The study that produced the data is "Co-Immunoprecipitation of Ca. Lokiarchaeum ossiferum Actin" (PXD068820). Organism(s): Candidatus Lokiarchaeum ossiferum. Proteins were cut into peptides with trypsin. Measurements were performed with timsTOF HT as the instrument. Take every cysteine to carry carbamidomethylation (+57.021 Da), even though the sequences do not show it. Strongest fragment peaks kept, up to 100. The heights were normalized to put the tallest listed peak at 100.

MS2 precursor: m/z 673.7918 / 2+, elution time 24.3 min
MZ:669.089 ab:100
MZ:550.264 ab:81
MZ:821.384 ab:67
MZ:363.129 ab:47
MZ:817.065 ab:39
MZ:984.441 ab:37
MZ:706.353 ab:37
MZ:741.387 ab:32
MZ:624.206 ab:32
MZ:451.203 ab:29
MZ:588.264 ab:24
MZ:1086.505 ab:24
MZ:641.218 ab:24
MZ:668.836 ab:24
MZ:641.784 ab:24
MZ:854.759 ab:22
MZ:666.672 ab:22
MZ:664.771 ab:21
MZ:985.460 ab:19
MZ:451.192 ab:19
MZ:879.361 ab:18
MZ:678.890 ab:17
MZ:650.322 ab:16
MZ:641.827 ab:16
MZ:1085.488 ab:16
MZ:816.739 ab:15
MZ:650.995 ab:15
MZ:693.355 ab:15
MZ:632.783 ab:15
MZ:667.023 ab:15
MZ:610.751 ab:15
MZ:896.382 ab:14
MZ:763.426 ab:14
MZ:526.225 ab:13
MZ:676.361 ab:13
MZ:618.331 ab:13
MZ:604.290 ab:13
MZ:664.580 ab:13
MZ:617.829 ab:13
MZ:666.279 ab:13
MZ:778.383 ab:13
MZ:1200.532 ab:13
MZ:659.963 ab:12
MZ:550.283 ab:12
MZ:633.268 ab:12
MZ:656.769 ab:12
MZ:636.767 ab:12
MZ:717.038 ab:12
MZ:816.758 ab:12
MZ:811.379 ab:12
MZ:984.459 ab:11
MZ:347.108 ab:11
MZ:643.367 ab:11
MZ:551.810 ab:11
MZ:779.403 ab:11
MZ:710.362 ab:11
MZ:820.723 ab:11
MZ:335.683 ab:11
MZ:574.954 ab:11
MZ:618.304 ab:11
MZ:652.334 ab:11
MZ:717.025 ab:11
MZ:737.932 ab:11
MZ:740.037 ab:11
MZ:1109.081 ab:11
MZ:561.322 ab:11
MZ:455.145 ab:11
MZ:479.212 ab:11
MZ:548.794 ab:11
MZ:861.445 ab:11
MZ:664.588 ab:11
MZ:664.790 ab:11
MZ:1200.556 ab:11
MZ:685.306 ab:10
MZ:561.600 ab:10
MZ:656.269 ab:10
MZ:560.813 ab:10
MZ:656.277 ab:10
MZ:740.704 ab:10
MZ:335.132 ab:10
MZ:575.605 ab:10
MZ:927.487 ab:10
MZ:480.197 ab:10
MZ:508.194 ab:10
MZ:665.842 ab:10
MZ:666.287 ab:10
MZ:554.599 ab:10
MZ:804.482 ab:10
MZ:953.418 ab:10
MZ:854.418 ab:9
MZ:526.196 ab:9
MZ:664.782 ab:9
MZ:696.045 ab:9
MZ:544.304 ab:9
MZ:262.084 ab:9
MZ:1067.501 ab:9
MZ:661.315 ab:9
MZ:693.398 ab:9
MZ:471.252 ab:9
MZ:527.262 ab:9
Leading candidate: M(+15.99)NTYDGVVGSCK
Estimated confidence: 0.99
Close rivals: none found
Modified residues: oxidation on M1
Chemical formula: C54H87N15O21S2
Mass error: +3.6 ppm
Explained intensity: 29%
Bond coverage: 7 of 11
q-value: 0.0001
Source protein: Crotonobetainyl-CoA reductase (NEF87_001191, A0ABY6HN16)
Protein positions: 91-102
Organism: Candidatus Lokiarchaeum
Neutral mass: 1345.569 Da
Annotated peaks: {"y(4)": 451.192, "y(5)": 550.264, "y(7)": 706.353, "y(8)": 821.384, "y(9)": 984.441, "y(10)": 1085.488, "b(2)": 262.084, "b(3)": 363.129, "b(4)": 526.196, "b(5)": 641.218, "b(8)": 896.382, "b(9)": 953.418, "y(10)-H2O": 1067.501, "b(4)-H2O": 508.194, "b(5)-NH3": 624.206, "b(8)-NH3": 879.361, "a(3)": 335.132, "precursor-CH4SO++": 641.784, "precursor-H2O++": 664.782}